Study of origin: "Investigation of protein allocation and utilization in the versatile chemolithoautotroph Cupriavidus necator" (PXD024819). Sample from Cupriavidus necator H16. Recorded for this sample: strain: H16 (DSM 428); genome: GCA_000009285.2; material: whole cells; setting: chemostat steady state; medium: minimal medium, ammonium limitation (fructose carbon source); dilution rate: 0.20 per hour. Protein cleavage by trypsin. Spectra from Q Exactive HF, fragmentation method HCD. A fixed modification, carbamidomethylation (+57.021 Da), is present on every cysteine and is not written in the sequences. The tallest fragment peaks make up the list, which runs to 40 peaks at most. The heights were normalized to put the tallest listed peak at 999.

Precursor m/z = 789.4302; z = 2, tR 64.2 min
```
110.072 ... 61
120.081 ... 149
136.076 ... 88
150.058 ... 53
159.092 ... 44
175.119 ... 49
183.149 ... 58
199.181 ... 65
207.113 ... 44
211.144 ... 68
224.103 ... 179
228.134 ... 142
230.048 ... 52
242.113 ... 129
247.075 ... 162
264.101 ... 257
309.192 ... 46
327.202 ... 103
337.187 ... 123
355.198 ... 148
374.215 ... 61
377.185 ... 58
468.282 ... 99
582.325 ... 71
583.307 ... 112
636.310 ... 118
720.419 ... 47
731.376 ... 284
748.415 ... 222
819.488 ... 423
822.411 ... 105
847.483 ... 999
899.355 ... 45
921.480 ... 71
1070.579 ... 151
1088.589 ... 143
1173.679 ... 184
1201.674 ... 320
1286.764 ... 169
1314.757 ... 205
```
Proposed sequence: RISPFFVPGSIINM
Probability: 0.90
Modifications: none
Molecular formula: C74H116N18O18S
Monoisotopic mass: 1576.8436 Da
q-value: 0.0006
Organism: Cupriavidus necator
Cleavage: one end was not made by the enzyme
Order taken from the database: R1-F6, P8-S10
Labelled peaks: 150.058 (y1); 264.101 (y2); 377.185 (y3); 731.376 (y7); 748.415 (b6); 847.483 (b7); 1088.589 (b10); 1201.674 (b11); 1314.757 (b12); 247.075 (y2-NH3); 1070.579 (b10-H2O); 720.419 (a6); 819.488 (a7); 1173.679 (a11); 1286.764 (a12); 224.103 (internal PGS-H2O); 228.134 (internal IN); 242.113 (internal PGS); 355.198 (internal PGSI); 468.282 (internal PGSII); 582.325 (internal PGSIIN); 120.081 (imm F)